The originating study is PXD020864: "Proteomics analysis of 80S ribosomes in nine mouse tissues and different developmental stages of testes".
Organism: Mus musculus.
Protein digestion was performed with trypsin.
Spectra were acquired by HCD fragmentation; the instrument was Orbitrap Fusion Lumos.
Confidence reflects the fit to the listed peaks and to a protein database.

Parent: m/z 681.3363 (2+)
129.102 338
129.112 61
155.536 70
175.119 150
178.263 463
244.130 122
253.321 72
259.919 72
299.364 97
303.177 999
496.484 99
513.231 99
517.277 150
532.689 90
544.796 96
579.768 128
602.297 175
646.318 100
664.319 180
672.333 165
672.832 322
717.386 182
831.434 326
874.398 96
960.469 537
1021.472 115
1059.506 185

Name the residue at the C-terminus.
Arginine [R].

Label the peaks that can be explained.
- 175.119: y1
- 303.177: y2
- 517.277: y4
- 717.386: y6
- 831.434: y7
- 960.469: y8
- 544.796: y9++
- 602.297: y10++
- 1059.506: b10
- 513.231: b5-H2O
- 672.333: prec-H2O++
- 672.832: prec-NH3++
- 244.130: DK internal

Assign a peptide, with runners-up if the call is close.
- ASDKENSIVDQR [99%]